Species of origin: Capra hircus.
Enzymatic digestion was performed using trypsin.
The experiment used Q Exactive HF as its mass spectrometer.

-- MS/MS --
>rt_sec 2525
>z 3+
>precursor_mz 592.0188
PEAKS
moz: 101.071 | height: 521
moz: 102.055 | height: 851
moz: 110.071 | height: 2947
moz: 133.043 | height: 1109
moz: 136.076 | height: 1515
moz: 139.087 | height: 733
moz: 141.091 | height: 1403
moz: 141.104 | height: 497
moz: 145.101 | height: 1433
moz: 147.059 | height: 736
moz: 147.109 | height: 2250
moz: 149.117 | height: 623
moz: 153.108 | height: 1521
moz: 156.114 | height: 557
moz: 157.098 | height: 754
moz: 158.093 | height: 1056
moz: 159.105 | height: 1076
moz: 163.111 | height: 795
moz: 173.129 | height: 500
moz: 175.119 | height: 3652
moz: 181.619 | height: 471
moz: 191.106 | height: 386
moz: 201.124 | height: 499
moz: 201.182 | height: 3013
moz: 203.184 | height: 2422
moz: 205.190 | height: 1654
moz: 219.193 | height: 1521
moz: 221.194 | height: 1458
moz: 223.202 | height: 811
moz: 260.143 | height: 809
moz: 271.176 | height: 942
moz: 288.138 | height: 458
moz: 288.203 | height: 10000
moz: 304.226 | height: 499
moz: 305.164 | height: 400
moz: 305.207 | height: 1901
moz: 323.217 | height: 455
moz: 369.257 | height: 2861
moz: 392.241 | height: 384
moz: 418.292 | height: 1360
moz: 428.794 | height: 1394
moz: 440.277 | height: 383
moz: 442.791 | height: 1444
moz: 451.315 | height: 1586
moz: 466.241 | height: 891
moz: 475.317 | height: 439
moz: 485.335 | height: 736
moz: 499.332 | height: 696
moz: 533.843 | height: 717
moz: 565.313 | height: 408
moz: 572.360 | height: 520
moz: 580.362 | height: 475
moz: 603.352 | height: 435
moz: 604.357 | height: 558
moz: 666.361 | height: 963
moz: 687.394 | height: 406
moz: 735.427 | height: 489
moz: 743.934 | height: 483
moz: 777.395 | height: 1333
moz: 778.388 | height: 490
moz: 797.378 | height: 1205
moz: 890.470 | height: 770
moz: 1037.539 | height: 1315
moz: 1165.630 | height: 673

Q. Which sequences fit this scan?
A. (itraq8)-K(itraq8)FIC(pam)ISDLR
Reliability: fairly confident, 90%

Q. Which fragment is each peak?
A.
mz,ion
175.119,y(1)
288.203,y(2)
603.352,y(5)
777.395,y(6)
890.470,y(7)
1037.539,y(8)
369.257,b(1)^2+
442.791,b(2)^2+
499.332,b(3)^2+
743.934,b(7)^2+
158.093,y(1)-NH3
271.176,y(2)-NH3
735.427,b(7)-NH3^2+